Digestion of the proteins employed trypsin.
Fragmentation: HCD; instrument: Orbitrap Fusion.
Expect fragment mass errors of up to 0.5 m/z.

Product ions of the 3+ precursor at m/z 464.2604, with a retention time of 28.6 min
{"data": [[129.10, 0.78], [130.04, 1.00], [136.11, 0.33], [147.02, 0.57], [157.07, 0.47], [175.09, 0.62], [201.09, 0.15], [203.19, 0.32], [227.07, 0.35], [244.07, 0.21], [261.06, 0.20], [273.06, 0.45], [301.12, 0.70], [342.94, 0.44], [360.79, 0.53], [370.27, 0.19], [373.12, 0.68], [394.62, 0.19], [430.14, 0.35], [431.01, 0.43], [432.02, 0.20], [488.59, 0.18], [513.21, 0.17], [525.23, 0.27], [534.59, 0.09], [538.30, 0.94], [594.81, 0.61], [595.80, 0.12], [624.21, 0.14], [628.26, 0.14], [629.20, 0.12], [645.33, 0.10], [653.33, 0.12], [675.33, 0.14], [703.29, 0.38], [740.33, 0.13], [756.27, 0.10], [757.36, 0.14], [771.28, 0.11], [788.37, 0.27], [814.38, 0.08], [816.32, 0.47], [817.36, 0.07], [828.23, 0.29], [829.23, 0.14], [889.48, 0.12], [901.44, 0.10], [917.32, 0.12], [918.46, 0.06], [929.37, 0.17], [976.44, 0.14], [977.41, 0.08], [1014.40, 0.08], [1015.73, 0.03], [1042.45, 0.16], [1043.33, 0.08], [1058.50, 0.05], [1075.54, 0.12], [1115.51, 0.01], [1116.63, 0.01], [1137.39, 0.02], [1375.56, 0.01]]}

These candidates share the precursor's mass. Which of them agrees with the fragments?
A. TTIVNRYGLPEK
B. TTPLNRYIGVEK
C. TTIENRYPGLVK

Pick A, TTIVNRYGLPEK. Matching b and y ions: 13 for A, 7 for B and 8 for C.

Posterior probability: 0.99
Annotated peaks: 147.02: y1 | 373.12: y3 | 976.44: y8 | 488.59: y8++ | 1075.54: y9 | 538.30: y9++ | 594.81: y10++ | 645.33: y11++ | 203.19: b2 | 342.94: b6++ | 1115.51: b10 | 129.10: y1-H2O | 525.23: y5-H2O | 1058.50: y9-NH3 | 175.09: a2 | 136.11: imm. Y | 977.41: y8 isotope | 1116.63: b10 isotope